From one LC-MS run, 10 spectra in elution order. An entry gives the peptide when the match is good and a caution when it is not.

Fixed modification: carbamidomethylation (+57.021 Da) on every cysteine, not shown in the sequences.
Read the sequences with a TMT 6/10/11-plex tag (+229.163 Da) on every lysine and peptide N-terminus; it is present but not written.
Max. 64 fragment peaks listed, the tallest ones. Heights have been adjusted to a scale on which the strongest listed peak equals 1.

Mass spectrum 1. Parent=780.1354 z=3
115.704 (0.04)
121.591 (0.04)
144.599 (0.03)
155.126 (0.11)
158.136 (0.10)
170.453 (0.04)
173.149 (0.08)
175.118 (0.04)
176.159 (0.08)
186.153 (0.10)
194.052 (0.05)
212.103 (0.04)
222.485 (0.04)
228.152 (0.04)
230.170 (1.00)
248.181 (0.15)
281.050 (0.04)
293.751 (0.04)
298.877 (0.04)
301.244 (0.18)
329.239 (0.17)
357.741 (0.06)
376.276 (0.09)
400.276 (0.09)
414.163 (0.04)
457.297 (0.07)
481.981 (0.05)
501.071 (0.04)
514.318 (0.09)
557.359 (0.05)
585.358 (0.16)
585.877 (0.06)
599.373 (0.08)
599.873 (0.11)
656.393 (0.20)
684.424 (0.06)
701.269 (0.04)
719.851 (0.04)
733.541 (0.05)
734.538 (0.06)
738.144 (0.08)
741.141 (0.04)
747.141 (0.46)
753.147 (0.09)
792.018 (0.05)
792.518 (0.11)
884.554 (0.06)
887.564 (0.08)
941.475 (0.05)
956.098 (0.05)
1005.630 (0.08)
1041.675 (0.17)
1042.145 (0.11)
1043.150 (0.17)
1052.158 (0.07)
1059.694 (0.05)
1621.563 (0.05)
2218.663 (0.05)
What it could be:
1. VAGGAAPSKPAS[+79.9663]AKK with an M+2 precursor, 80%
2. VAGGAAPS[+79.9663]KPASAKK with an M+2 precursor, 20%
Too few site-determining ions to place the modification firmly.
Species: Homo sapiens
Annotation (top candidate): 230.170 intact tag | 656.393 b6 | 301.244 a1 | 329.239 b1 | 1041.675 y6-H3PO4 | 585.358 b5 | 792.518 y9-H3PO4++ isotope | 599.873 b9++ isotope | 514.318 b4 | 400.276 b2 | 376.276 y1 | 599.373 b9++ | 457.297 b3 | 734.538 y2 isotope | 792.018 y9-H3PO4++ | 733.541 y2 | 557.359 a5

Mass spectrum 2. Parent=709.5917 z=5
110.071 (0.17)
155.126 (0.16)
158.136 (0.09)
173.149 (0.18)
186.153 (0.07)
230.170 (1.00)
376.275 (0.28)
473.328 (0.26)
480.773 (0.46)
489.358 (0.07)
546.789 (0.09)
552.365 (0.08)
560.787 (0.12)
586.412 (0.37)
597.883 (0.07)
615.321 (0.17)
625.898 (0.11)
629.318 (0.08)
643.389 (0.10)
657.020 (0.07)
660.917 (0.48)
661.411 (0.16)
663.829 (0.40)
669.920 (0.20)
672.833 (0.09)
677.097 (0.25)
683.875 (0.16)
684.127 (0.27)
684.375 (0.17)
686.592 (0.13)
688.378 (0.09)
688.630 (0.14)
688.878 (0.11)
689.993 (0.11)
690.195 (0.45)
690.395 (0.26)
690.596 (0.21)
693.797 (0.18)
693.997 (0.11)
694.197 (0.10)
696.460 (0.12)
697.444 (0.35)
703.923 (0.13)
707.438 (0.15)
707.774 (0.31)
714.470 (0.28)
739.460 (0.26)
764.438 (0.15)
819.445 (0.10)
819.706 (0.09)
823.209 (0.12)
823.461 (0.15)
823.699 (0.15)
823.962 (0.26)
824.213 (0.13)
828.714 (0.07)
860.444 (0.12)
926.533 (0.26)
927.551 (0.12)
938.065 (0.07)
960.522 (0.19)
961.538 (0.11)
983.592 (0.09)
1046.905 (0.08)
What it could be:
1. KEEDCHS[+79.9663]PTSKPPKPDQPLK, 85%
2. KEEDCHSPTS[+79.9663]KPPKPDQPLK, 10%
3. KEEDCHSPT[+79.9663]SKPPKPDQPLK, 5%
Too few site-determining ions to place the modification firmly.
PTMs: phosphorylation on S7
Species: Homo sapiens
Termini: one end was not made by the enzyme
Annotation (top candidate): 230.170 intact tag | 480.773 b4++ | 690.195 precursor-H3PO4^5 isotope | 663.829 b7-H3PO4++ | 586.412 y3 | 697.444 y4-NH3 | 707.774 y13+++ isotope | 714.470 y4 | 376.275 y1 | 690.395 precursor-H3PO4^5 2nd isotope | 739.460 y9++ | 690.596 precursor-H3PO4^5 3rd isotope | 110.071 imm. H | 707.438 y13+++ | 696.460 y4-H2O | 560.787 b5++ | 689.993 precursor-H3PO4^5 | 629.318 b6++ | 489.358 y2

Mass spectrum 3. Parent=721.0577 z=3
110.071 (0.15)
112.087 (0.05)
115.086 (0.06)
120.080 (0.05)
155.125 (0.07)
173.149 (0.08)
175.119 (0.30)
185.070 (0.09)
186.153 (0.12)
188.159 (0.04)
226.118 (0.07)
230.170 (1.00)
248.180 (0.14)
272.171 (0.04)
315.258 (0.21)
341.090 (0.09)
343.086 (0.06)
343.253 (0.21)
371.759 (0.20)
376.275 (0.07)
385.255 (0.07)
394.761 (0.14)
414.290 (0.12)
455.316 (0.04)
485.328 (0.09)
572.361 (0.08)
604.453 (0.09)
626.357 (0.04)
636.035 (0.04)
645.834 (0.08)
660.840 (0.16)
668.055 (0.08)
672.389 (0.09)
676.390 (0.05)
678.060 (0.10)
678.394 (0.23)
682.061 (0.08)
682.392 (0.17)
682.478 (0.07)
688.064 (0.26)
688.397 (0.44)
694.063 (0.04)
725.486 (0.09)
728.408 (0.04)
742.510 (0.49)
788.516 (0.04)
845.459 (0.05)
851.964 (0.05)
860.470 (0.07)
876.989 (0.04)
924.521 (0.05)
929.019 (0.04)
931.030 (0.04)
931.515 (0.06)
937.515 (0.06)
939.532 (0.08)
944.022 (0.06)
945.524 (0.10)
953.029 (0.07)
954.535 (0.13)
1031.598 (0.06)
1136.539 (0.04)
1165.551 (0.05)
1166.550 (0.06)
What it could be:
1. IAASS[+79.9663]SFRSSDKPIR with an M+1 precursor, 45%
2. IAASSS[+79.9663]FRSSDKPIR with an M+1 precursor, 40%
3. IAAS[+79.9663]SSFRSSDKPIR with an M+1 precursor, 5%
Too few site-determining ions to place the modification firmly.
Species: Homo sapiens
Annotation (top candidate): 230.170 intact tag | 742.510 y4 | 688.397 precursor-H3PO4+++ isotope | 175.119 y1 | 688.064 precursor-H3PO4+++ | 343.253 b1 | 315.258 a1 | 371.759 y4++ | 660.840 b11-H3PO4++ | 414.290 b2 | 485.328 b3 | 725.486 y4-NH3 | 572.361 b4 | 385.255 y3 | 860.470 y14-H3PO4++ | 1031.598 y7 | 120.080 imm. F | 112.087 imm. R-NH3 | 728.408 b6-H3PO4

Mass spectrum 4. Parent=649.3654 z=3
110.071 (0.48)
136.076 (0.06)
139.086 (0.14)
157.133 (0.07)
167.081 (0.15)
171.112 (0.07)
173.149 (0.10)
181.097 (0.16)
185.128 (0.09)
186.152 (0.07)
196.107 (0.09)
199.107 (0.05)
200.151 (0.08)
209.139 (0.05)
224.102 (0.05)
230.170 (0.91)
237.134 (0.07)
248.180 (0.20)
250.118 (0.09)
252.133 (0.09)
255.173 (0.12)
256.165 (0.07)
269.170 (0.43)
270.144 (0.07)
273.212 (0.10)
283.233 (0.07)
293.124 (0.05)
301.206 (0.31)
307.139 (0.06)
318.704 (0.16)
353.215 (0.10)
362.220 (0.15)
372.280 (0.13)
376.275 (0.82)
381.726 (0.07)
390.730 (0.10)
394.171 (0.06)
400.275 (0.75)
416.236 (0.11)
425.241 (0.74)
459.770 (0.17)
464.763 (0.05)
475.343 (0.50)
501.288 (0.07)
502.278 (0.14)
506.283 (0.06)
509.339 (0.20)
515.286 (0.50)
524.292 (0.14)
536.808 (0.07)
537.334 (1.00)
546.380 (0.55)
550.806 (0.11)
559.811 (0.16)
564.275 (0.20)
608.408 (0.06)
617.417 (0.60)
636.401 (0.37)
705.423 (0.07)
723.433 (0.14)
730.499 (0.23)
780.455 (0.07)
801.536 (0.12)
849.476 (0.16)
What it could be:
1. AVHVSGS[+79.9663]PTALAAVK, 98%
PTMs: phosphorylation on S7
Species: Homo sapiens
Termini: one end was not made by the enzyme
Annotation: 537.334 b3 | 230.170 intact tag | 376.275 y1 | 400.275 b2 | 425.241 b7-H3PO4++ | 617.417 y4 | 546.380 y3 | 475.343 y2 | 110.071 imm. H | 269.170 b3++ | 636.401 b4 | 301.206 b1 | 730.499 y5 | 564.275 b9-H2O++ | 509.339 a3 | 559.811 b10-H3PO4++ | 849.476 b7-H3PO4 | 318.704 b4++ | 181.097 int. PT-H2O | 362.220 b5++ | 723.433 b5 | 524.292 b9-H3PO4++ | 372.280 a2 | 801.536 y6 | 390.730 b6++ | 273.212 a1 | 353.215 b5-H2O++ | 252.133 int. PTA-H2O | 185.128 int. AL | 171.112 int. AV | 705.423 b5-H2O | 780.455 b6 | 157.133 int. AL-CO | 381.726 b6-H2O++ | 237.134 int. VH | 270.144 int. PTA | 256.165 int. ALA | 608.408 a4 | 199.107 int. PT | 209.139 int. VH-CO

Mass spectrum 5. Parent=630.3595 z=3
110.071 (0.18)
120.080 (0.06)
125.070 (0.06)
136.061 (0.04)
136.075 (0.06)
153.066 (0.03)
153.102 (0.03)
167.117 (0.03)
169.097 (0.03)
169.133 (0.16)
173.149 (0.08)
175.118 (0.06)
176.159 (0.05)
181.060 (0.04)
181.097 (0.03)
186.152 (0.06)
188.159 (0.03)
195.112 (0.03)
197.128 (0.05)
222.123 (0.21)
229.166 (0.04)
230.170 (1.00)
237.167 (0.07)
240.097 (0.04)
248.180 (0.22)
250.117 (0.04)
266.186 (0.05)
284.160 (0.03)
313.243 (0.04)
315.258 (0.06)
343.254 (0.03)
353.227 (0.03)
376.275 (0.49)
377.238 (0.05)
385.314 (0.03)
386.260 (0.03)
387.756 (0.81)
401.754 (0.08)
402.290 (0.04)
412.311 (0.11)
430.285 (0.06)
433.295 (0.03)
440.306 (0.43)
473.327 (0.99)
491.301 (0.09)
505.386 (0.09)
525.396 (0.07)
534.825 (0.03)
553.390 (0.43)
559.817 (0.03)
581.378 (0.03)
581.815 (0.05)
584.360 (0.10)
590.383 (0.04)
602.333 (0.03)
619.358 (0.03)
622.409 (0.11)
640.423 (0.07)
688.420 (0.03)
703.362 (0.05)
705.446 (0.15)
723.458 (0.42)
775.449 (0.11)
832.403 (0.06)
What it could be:
1. PLIST[+79.9663]PPVSSQPK, 98%
PTMs: phosphorylation on T5
Species: Homo sapiens
Annotation: 230.170 intact tag | 473.327 y2 | 376.275 y1 | 553.390 b3 | 440.306 b2 | 723.458 b5-H3PO4 | 169.133 int. PV-CO | 412.311 a2 | 622.409 b4-H2O | 775.449 y5 | 584.360 y3-NH3 | 640.423 b4 | 237.167 y2++ | 525.396 a3 | 197.128 int. PV | 688.420 y4 | 195.112 int. PP | 167.117 int. PP-CO | 284.160 int. PVS

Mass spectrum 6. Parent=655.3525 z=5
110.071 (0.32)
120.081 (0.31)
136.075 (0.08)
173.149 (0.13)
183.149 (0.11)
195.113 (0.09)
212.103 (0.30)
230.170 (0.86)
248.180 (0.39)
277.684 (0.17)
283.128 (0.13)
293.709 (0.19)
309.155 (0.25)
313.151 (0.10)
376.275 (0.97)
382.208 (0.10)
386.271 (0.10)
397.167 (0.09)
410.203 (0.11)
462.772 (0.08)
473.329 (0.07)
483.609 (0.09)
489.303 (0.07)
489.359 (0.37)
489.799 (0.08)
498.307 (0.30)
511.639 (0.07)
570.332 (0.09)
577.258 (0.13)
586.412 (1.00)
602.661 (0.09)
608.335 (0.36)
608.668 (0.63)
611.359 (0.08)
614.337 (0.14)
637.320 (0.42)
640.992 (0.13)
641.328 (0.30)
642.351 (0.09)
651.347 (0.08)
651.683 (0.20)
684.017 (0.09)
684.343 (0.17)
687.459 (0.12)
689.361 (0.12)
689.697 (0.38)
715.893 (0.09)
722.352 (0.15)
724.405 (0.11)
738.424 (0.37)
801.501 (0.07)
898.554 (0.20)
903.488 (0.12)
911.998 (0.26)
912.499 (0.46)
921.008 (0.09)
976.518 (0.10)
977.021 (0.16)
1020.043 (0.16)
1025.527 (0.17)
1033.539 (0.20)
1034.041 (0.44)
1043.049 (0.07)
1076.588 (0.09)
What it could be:
1. RVS[+79.9663]FGGHLRPELFDENLPPNTPLK with an M+1 precursor, 90%
2. RVS[+79.9663]FGGHLRPELFDEN[+0.9840]LPPNTPLK, 5%
The extra dalton could be deamidation or an isotope peak.
PTMs: phosphorylation on S3
Species: Homo sapiens
Annotation (top candidate): 586.412 y3 | 376.275 y1 | 230.170 intact tag | 912.499 b14-H3PO4++ isotope | 1034.041 b16-H3PO4++ isotope | 489.359 y2 | 110.071 imm. H | 120.081 imm. F | 498.307 y7++ | 641.328 b14+++ isotope | 212.103 int. PN | 911.998 b14-H3PO4++ | 309.155 int. PPN | 1033.539 b16-H3PO4++ | 898.554 y6 | 293.709 y3++ | 277.684 b3-H3PO4++ | 977.021 y15++ | 640.992 b14+++ | 687.459 y4 | 410.203 int. PPNT | 724.405 b11-H3PO4++ | 976.518 b15-H3PO4++ | 386.271 b1 | 313.151 int. PNT | 195.113 int. PP | 611.359 b9-H3PO4++ | 651.347 b9-H2O++ | 801.501 y5 | 489.303 y7-H2O++

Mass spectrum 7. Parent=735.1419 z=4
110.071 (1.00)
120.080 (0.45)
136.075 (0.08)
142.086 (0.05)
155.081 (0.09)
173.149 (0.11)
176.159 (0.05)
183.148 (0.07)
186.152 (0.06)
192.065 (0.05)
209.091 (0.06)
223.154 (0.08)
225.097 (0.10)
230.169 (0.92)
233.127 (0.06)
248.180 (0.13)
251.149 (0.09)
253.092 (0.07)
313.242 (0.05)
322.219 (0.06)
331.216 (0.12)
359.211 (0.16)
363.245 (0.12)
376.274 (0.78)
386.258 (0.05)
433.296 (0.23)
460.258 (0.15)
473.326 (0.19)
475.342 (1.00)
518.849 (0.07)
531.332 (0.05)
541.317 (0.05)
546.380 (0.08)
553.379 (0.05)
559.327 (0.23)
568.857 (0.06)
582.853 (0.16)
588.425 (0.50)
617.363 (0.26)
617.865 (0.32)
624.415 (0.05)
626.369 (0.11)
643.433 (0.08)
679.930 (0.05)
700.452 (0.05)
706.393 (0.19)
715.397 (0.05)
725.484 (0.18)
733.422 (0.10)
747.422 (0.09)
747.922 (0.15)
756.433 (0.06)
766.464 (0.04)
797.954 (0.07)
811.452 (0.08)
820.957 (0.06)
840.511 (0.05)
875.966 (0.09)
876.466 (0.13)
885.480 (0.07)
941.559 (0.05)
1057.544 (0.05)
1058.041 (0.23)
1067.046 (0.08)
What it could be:
1. ETVFTKS[+79.9663]PYQEFTDHLVK with an M+1 precursor, 98%
PTMs: phosphorylation on S7
Species: Homo sapiens
Annotation: 110.071 imm. H | 475.342 y2 | 230.169 intact tag | 376.274 y1 | 588.425 y3 | 120.080 imm. F | 617.865 b7-H3PO4++ isotope | 617.363 b7-H3PO4++ | 559.327 b3 | 1058.041 b14-H3PO4++ isotope | 706.393 b4 | 725.484 y4 | 582.853 b6++ | 359.211 b1 | 460.258 b2 | 747.922 b9-H3PO4++ isotope | 876.466 b11-H3PO4++ isotope | 363.245 y4++ | 331.216 a1 | 225.097 int. DH-CO | 747.422 b9-H3PO4++ | 251.149 int. HL | 875.966 b11-H3PO4++ | 223.154 int. HL-CO | 136.075 imm. Y | 811.452 b10-H3PO4++ | 253.092 int. DH | 1057.544 b14-H3PO4++ | 531.332 a3 | 840.511 y5 | 941.559 y6 | 541.317 b3-H2O

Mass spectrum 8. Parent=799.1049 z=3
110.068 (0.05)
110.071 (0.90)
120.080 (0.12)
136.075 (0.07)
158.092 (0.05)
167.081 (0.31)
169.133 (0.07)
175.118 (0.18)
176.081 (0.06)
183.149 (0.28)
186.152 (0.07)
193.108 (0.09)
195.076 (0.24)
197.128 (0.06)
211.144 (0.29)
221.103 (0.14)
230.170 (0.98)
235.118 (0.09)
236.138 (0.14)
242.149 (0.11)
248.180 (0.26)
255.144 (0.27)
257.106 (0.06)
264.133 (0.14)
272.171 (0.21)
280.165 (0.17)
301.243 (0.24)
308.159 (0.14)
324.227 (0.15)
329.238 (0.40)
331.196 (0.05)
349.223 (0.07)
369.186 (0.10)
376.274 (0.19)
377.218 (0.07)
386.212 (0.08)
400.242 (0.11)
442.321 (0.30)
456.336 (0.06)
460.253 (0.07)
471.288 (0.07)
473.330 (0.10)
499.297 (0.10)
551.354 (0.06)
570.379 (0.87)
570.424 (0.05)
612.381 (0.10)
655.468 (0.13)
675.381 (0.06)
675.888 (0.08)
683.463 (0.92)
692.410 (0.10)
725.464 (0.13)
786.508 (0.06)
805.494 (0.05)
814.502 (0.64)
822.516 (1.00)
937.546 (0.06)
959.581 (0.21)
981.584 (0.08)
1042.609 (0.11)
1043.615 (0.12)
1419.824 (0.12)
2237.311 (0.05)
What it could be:
1. VIQLMPS[+79.9663]PIM[+15.9949]HPLILNPR with an M+1 precursor, 99%
PTMs: phosphorylation on S7 and oxidation on M10
Species: Homo sapiens
Annotation: 822.516 y7 | 230.170 intact tag | 683.463 b4 | 110.071 imm. H | 570.379 b3 | 814.502 b5 | 329.238 b1 | 442.321 b2 | 211.144 int. PI | 183.149 int. PI-CO | 255.144 y2-NH3 | 301.243 a1 | 272.171 y2 | 959.581 y8 | 175.118 y1 | 324.227 int. PLI | 655.468 a4 | 725.464 y6 | 1043.615 y9-CH4SO isotope | 1042.609 y9-CH4SO | 242.149 int. IQ | 369.186 y3-NH3 | 499.297 y4 | 612.381 y5 | 235.118 int. HP | 386.212 y3 | 551.354 int. PLILN | 786.508 a5 | 158.092 y1-NH3 | 805.494 y7-NH3

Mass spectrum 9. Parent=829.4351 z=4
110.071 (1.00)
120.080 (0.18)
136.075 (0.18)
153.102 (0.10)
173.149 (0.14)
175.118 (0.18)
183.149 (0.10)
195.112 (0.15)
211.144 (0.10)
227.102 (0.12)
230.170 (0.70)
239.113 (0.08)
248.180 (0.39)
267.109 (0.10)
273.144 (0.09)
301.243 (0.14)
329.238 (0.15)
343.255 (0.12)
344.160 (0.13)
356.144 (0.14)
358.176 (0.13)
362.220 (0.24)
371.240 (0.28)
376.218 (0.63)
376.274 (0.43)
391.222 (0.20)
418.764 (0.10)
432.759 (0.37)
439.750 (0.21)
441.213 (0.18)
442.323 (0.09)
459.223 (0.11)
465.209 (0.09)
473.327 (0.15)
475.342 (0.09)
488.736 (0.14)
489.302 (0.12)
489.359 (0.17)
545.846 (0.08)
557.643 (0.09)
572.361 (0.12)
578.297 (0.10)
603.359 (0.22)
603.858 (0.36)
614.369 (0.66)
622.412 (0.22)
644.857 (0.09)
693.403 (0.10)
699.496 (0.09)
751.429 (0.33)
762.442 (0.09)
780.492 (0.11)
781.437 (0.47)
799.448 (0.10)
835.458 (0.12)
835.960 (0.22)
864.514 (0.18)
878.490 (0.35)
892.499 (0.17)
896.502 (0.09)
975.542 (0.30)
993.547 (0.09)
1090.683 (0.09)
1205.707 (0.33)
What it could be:
1. VLGDHLLLDPTHELPPYTPPPMLS[+79.9663]PVR with an M+1 precursor, 90%
PTMs: phosphorylation on S24
Species: Homo sapiens
Annotation: 110.071 imm. H | 230.170 intact tag | 614.369 b4 | 376.218 b5++ | 781.437 y7-H3PO4 | 432.759 b6++ | 603.858 b9++ isotope | 878.490 y8-H3PO4 | 751.429 b5 | 1205.707 b9 | 975.542 y9-H3PO4 | 371.240 y3 | 603.359 b9++ | 835.960 b13++ isotope | 439.750 y8-H3PO4++ | 391.222 y7-H3PO4++ | 175.118 y1 | 864.514 b6 | 136.075 imm. Y | 195.112 int. PP | 329.238 b1 | 488.736 y8++ | 301.243 a1 | 358.176 int. PPY | 835.458 b13++ | 489.302 b7++ | 459.223 int. PPYT | 578.297 int. PTHEL | 183.149 int. LP-CO | 211.144 int. LP | 267.109 int. HE | 693.403 b11-H2O++ | 442.323 b2 | 1090.683 b8 | 465.209 int. PTHE | 239.113 int. TH | 545.846 b8++

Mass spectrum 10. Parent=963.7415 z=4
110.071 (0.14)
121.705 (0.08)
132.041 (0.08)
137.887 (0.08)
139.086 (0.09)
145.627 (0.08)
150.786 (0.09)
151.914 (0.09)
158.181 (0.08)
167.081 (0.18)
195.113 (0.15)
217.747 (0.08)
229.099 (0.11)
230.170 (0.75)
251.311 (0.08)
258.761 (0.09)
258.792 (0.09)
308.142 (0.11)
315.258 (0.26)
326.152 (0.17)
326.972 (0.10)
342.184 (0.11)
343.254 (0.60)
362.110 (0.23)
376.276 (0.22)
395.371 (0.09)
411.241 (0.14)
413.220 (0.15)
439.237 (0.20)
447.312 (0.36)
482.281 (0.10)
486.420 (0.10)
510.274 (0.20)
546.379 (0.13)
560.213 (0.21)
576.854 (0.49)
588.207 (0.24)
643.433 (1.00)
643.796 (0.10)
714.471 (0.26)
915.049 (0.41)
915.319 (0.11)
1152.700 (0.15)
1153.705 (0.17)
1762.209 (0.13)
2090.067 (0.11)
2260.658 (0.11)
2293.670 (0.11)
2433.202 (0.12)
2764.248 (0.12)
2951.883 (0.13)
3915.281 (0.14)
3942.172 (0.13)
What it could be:
1. IPPMLS[+79.9663]PVHVQDSTDLAPPS[+79.9663]PEPPMLAPVAK with an M+2 precursor, 35%
2. IPPMLS[+79.9663]PVHVQDS[+79.9663]TDLAPPSPEPPMLAPVAK with an M+2 precursor, 10%
3. IPPMLS[+79.9663]PVHVQDST[+79.9663]DLAPPSPEPPMLAPVAK with an M+2 precursor, 10%
4. none of these, 45%
Too few site-determining ions to place the modification firmly.
Annotation (top candidate): 643.433 y4 | 230.170 intact tag | 343.254 b1 | 576.854 y9++ | 447.312 y2 | 315.258 a1 | 714.471 y5 | 588.207 int. PPS[+79.9663]PE | 362.110 int. PPS[+79.9663] | 376.276 y1 | 439.237 int. PPML | 510.274 int. PPMLA | 326.152 int. PPM | 1153.705 y9 isotope | 1152.700 y9 | 413.220 int. PMLA | 110.071 imm. H | 546.379 y3 | 342.184 int. PML

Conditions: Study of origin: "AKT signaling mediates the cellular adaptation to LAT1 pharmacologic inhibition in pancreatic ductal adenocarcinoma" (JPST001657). Sample organism: Homo sapiens. Peptides were generated by digestion with trypsin. The mass spectrometer used for acquisition was Q Exactive.